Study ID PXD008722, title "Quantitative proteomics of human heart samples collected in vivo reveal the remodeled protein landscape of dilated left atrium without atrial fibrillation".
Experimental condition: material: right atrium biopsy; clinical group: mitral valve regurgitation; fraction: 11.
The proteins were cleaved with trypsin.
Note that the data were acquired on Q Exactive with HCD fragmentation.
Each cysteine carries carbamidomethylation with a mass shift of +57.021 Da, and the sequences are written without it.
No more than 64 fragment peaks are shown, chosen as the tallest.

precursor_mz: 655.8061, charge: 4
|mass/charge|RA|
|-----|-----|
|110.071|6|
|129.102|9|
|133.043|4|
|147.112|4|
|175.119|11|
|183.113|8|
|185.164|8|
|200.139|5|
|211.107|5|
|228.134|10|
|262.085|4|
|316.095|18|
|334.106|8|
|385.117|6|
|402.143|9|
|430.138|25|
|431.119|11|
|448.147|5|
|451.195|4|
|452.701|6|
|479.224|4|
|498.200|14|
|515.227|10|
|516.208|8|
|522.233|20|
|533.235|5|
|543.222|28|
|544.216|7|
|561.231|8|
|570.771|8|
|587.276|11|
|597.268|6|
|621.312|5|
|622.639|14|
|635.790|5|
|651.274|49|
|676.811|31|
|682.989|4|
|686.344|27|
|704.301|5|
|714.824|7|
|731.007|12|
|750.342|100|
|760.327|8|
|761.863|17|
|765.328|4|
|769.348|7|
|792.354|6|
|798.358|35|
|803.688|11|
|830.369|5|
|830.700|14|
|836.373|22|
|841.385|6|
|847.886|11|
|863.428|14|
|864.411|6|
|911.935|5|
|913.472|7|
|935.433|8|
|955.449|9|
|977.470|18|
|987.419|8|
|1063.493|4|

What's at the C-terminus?
R (arginine).

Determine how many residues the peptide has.
The peptide is 26 residues long.

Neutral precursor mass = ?
Take the m/z, subtract 1.00728, multiply what remains by 4, and you get 2619.195 Da.

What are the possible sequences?
LNSDGSHSKGDGIPDRFSGSSSGAER
Confidence: 0.99
Competing matches: -

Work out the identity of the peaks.
110.07 (imm H) | 175.12 (y1) | 200.14 (a2) | 211.11 (b2-NH3) | 228.13 (b2) | 570.77 (y11²⁺) | 676.81 (y13²⁺) | 682.99 (y20³⁺) | 731.01 (y22³⁺) | 750.34 (y8) | 761.86 (y15²⁺) | 769.35 (y23³⁺) | 798.36 (y24³⁺) | 836.37 (y25³⁺) | 847.89 (y17²⁺) | 911.94 (y18²⁺) | 955.45 (y19²⁺)
Probable co-eluting peptide: EGM(+15.99)NIVEAM(+15.99)ER, charge 2, m/z 655.79; its peaks: 334.11 (b3) | 448.15 (b4) | 451.20 (y3) | 522.23 (y4) | 561.23 (b5) | 651.27 (y5) | 863.43 (y7) | 977.47 (y8)